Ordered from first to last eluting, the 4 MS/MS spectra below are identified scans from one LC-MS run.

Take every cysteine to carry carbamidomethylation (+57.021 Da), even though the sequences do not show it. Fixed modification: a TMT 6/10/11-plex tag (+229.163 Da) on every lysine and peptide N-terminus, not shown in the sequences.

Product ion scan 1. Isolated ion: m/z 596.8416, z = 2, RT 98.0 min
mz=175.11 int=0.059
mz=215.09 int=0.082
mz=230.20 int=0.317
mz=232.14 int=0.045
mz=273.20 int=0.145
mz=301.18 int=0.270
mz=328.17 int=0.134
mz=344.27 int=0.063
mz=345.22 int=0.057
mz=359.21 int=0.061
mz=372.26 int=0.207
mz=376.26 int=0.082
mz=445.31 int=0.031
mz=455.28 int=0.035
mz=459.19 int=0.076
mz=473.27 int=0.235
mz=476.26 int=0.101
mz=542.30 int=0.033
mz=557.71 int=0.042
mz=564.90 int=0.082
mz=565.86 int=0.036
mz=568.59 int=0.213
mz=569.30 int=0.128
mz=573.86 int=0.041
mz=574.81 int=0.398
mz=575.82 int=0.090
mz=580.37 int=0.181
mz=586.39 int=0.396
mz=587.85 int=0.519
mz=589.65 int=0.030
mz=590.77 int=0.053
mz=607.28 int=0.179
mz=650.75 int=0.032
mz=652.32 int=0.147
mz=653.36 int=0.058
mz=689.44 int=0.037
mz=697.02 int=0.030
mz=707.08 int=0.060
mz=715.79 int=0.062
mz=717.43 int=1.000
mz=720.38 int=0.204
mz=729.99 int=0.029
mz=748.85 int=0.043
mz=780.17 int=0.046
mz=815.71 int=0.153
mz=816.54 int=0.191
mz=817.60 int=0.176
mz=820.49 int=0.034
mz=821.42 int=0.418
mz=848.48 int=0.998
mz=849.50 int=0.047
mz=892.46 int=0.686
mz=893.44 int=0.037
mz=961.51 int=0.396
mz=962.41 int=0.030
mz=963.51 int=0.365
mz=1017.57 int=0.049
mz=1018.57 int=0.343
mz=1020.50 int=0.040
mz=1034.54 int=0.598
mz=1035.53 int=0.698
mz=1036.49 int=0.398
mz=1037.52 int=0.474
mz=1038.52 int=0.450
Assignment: AATLMMLGR (99%)
Fragment annotation:
mz=175.11 int=0.059 "y(1)"
mz=215.09 int=0.082 "y(2)-NH3"
mz=230.20 int=0.317 "?"
mz=232.14 int=0.045 "y(2)"
mz=273.20 int=0.145 "a(1)"
mz=301.18 int=0.270 "b(1)"
mz=328.17 int=0.134 "y(3)-NH3"
mz=344.27 int=0.063 "a(2)"
mz=345.22 int=0.057 "y(3)"
mz=359.21 int=0.061 "?"
mz=372.26 int=0.207 "b(2)"
mz=376.26 int=0.082 "?"
mz=445.31 int=0.031 "a(3)"
mz=455.28 int=0.035 "b(3)-H2O"
mz=459.19 int=0.076 "y(4)-NH3"
mz=473.27 int=0.235 "b(3)"
mz=476.26 int=0.101 "y(4)"
mz=542.30 int=0.033 "?"
mz=557.71 int=0.042 "?"
mz=564.90 int=0.082 "?"
mz=565.86 int=0.036 "?"
mz=568.59 int=0.213 "?"
mz=569.30 int=0.128 "?"
mz=573.86 int=0.041 "?"
mz=574.81 int=0.398 "?"
mz=575.82 int=0.090 "?"
mz=580.37 int=0.181 "?"
mz=586.39 int=0.396 "b(4)"
mz=587.85 int=0.519 "prec-H2O(2+)"
mz=589.65 int=0.030 "?"
mz=590.77 int=0.053 "?"
mz=607.28 int=0.179 "y(5)"
mz=650.75 int=0.032 "?"
mz=652.32 int=0.147 "?"
mz=653.36 int=0.058 "?"
mz=689.44 int=0.037 "a(5)"
mz=697.02 int=0.030 "?"
mz=707.08 int=0.060 "?"
mz=715.79 int=0.062 "?"
mz=717.43 int=1.000 "b(5)"
mz=720.38 int=0.204 "y(6)"
mz=729.99 int=0.029 "?"
mz=748.85 int=0.043 "?"
mz=780.17 int=0.046 "?"
mz=815.71 int=0.153 "?"
mz=816.54 int=0.191 "?"
mz=817.60 int=0.176 "?"
mz=820.49 int=0.034 "a(6)"
mz=821.42 int=0.418 "y(7)"
mz=848.48 int=0.998 "b(6)"
mz=849.50 int=0.047 "b(6)+i"
mz=892.46 int=0.686 "y(8)"
mz=893.44 int=0.037 "y(8)+i"
mz=961.51 int=0.396 "b(7)"
mz=962.41 int=0.030 "b(7)+i"
mz=963.51 int=0.365 "?"
mz=1017.57 int=0.049 "?"
mz=1018.57 int=0.343 "b(8)"
mz=1020.50 int=0.040 "?"
mz=1034.54 int=0.598 "?"
mz=1035.53 int=0.698 "?"
mz=1036.49 int=0.398 "?"
mz=1037.52 int=0.474 "?"
mz=1038.52 int=0.450 "?"

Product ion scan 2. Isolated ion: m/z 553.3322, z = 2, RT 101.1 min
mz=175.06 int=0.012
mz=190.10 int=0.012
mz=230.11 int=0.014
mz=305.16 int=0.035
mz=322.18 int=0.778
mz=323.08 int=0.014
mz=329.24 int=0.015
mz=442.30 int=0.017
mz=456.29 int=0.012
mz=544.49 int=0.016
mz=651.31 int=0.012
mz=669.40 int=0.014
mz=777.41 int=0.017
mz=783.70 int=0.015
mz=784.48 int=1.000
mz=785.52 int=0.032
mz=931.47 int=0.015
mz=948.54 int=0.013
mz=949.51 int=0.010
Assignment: VINIDFR (99%)
Fragment annotation:
mz=175.06 int=0.012 "y(1)"
mz=190.10 int=0.012 "?"
mz=230.11 int=0.014 "?"
mz=305.16 int=0.035 "y(2)-NH3"
mz=322.18 int=0.778 "y(2)"
mz=323.08 int=0.014 "?"
mz=329.24 int=0.015 "b(1)"
mz=442.30 int=0.017 "b(2)"
mz=456.29 int=0.012 "?"
mz=544.49 int=0.016 "?"
mz=651.31 int=0.012 "?"
mz=669.40 int=0.014 "b(4)"
mz=777.41 int=0.017 "?"
mz=783.70 int=0.015 "?"
mz=784.48 int=1.000 "b(5)"
mz=785.52 int=0.032 "b(5)+i"
mz=931.47 int=0.015 "?"
mz=948.54 int=0.013 "?"
mz=949.51 int=0.010 "?"

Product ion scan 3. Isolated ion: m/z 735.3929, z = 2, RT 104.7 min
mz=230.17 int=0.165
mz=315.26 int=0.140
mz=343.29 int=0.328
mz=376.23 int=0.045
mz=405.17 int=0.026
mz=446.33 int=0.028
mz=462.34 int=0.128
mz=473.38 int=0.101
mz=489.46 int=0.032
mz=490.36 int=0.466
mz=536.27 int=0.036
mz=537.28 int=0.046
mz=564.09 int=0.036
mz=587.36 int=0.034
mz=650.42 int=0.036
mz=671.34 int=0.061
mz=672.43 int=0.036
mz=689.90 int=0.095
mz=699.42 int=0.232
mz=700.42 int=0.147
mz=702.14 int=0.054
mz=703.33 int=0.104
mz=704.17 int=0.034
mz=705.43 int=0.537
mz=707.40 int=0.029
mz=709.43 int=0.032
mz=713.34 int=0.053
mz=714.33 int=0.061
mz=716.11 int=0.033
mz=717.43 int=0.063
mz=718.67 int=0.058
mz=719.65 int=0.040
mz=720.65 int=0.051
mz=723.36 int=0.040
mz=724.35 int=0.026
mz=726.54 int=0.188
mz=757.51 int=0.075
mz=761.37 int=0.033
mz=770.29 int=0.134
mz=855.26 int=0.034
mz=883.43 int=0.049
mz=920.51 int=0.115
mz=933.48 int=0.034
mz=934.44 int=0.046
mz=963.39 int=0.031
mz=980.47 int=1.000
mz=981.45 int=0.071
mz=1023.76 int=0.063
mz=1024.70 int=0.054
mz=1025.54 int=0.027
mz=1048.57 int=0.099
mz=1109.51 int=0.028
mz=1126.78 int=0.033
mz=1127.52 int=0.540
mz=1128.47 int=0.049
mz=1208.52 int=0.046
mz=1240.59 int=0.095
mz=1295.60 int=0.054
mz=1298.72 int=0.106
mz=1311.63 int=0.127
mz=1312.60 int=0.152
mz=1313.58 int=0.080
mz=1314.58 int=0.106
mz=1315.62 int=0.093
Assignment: LFPIGYQCSR (99%)
Fragment annotation:
mz=230.17 int=0.165 "?"
mz=315.26 int=0.140 "a(1)"
mz=343.29 int=0.328 "b(1)"
mz=376.23 int=0.045 "?"
mz=405.17 int=0.026 "y(3)-NH3"
mz=446.33 int=0.028 "?"
mz=462.34 int=0.128 "a(2)"
mz=473.38 int=0.101 "?"
mz=489.46 int=0.032 "?"
mz=490.36 int=0.466 "b(2)"
mz=536.27 int=0.036 "?"
mz=537.28 int=0.046 "?"
mz=564.09 int=0.036 "?"
mz=587.36 int=0.034 "b(3)"
mz=650.42 int=0.036 "?"
mz=671.34 int=0.061 "?"
mz=672.43 int=0.036 "?"
mz=689.90 int=0.095 "?"
mz=699.42 int=0.232 "?"
mz=700.42 int=0.147 "b(4)"
mz=702.14 int=0.054 "?"
mz=703.33 int=0.104 "?"
mz=704.17 int=0.034 "?"
mz=705.43 int=0.537 "?"
mz=707.40 int=0.029 "?"
mz=709.43 int=0.032 "?"
mz=713.34 int=0.053 "y(5)"
mz=714.33 int=0.061 "?"
mz=716.11 int=0.033 "?"
mz=717.43 int=0.063 "?"
mz=718.67 int=0.058 "?"
mz=719.65 int=0.040 "?"
mz=720.65 int=0.051 "?"
mz=723.36 int=0.040 "?"
mz=724.35 int=0.026 "?"
mz=726.54 int=0.188 "prec-H2O(2+)"
mz=757.51 int=0.075 "b(5)"
mz=761.37 int=0.033 "?"
mz=770.29 int=0.134 "y(6)"
mz=855.26 int=0.034 "?"
mz=883.43 int=0.049 "y(7)"
mz=920.51 int=0.115 "b(6)"
mz=933.48 int=0.034 "?"
mz=934.44 int=0.046 "?"
mz=963.39 int=0.031 "y(8)-NH3"
mz=980.47 int=1.000 "y(8)"
mz=981.45 int=0.071 "y(8)+i"
mz=1023.76 int=0.063 "?"
mz=1024.70 int=0.054 "?"
mz=1025.54 int=0.027 "?"
mz=1048.57 int=0.099 "b(7)"
mz=1109.51 int=0.028 "y(9)-H2O"
mz=1126.78 int=0.033 "?"
mz=1127.52 int=0.540 "y(9)"
mz=1128.47 int=0.049 "y(9)+i"
mz=1208.52 int=0.046 "b(8)"
mz=1240.59 int=0.095 "?"
mz=1295.60 int=0.054 "b(9)"
mz=1298.72 int=0.106 "?"
mz=1311.63 int=0.127 "?"
mz=1312.60 int=0.152 "?"
mz=1313.58 int=0.080 "?"
mz=1314.58 int=0.106 "?"
mz=1315.62 int=0.093 "?"

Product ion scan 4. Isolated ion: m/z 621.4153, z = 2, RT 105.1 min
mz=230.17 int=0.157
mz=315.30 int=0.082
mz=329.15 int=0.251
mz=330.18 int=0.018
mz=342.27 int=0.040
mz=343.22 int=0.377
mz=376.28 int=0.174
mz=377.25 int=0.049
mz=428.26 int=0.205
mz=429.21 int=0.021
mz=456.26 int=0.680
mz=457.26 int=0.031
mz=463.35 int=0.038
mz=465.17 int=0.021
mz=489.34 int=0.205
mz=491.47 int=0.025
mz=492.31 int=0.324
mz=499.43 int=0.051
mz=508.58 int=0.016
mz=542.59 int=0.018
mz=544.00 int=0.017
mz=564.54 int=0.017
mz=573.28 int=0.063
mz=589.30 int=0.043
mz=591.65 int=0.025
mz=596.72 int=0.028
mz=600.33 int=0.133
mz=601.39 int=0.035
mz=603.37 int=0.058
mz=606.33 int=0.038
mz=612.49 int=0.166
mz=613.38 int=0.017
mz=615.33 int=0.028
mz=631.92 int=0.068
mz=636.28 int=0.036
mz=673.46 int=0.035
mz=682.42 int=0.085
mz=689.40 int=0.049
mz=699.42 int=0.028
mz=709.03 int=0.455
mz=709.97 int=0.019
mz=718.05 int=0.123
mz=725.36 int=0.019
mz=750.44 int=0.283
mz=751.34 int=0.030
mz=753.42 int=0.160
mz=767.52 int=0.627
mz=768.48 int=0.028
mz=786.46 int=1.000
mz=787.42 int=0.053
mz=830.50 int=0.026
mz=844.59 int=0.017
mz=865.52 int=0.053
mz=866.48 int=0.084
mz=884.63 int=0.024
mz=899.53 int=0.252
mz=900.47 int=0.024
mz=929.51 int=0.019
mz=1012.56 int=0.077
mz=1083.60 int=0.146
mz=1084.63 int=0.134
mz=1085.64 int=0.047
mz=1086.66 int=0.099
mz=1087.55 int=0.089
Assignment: LLPAEIK (95%)
Fragment annotation:
mz=230.17 int=0.157 "?"
mz=315.30 int=0.082 "a(1)"
mz=329.15 int=0.251 "?"
mz=330.18 int=0.018 "?"
mz=342.27 int=0.040 "?"
mz=343.22 int=0.377 "b(1)"
mz=376.28 int=0.174 "y(1)"
mz=377.25 int=0.049 "y(1)+i"
mz=428.26 int=0.205 "a(2)"
mz=429.21 int=0.021 "?"
mz=456.26 int=0.680 "b(2)"
mz=457.26 int=0.031 "b(2)+i"
mz=463.35 int=0.038 "?"
mz=465.17 int=0.021 "?"
mz=489.34 int=0.205 "y(2)"
mz=491.47 int=0.025 "?"
mz=492.31 int=0.324 "?"
mz=499.43 int=0.051 "?"
mz=508.58 int=0.016 "?"
mz=542.59 int=0.018 "?"
mz=544.00 int=0.017 "?"
mz=564.54 int=0.017 "?"
mz=573.28 int=0.063 "?"
mz=589.30 int=0.043 "?"
mz=591.65 int=0.025 "?"
mz=596.72 int=0.028 "?"
mz=600.33 int=0.133 "y(3)-H2O"
mz=601.39 int=0.035 "?"
mz=603.37 int=0.058 "?"
mz=606.33 int=0.038 "b(4)-H2O"
mz=612.49 int=0.166 "prec-H2O(2+)"
mz=613.38 int=0.017 "?"
mz=615.33 int=0.028 "?"
mz=631.92 int=0.068 "?"
mz=636.28 int=0.036 "?"
mz=673.46 int=0.035 "?"
mz=682.42 int=0.085 "?"
mz=689.40 int=0.049 "y(4)"
mz=699.42 int=0.028 "?"
mz=709.03 int=0.455 "?"
mz=709.97 int=0.019 "?"
mz=718.05 int=0.123 "?"
mz=725.36 int=0.019 "?"
mz=750.44 int=0.283 "?"
mz=751.34 int=0.030 "?"
mz=753.42 int=0.160 "b(5)"
mz=767.52 int=0.627 "?"
mz=768.48 int=0.028 "?"
mz=786.46 int=1.000 "y(5)"
mz=787.42 int=0.053 "y(5)+i"
mz=830.50 int=0.026 "?"
mz=844.59 int=0.017 "?"
mz=865.52 int=0.053 "?"
mz=866.48 int=0.084 "b(6)"
mz=884.63 int=0.024 "?"
mz=899.53 int=0.252 "y(6)"
mz=900.47 int=0.024 "y(6)+i"
mz=929.51 int=0.019 "?"
mz=1012.56 int=0.077 "?"
mz=1083.60 int=0.146 "?"
mz=1084.63 int=0.134 "?"
mz=1085.64 int=0.047 "?"
mz=1086.66 int=0.099 "?"
mz=1087.55 int=0.089 "?"

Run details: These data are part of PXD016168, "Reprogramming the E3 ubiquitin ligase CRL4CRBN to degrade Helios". Organism: Homo sapiens. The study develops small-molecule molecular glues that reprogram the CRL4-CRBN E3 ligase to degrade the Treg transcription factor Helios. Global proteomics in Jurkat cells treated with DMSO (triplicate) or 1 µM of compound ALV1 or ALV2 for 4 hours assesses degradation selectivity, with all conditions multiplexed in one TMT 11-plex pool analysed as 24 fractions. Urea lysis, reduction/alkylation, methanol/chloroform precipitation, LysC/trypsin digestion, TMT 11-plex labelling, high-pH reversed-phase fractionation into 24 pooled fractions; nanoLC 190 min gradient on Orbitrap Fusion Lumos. Conditions of this sample: run type: fraction series; strain: Jurkat; material: cells; health: T-cell acute lymphoblastic leukemia cell line; time: 4 hours; tmt channels: vehicle (DMSO) x3, ALV1 1 µM, ALV2 1 µM; fraction: 6. The protease here was trypsin. The mass spectrometer used was Orbitrap Fusion Lumos, with CID as the fragmentation method. Fragment m/z values are accurate only to about 0.5.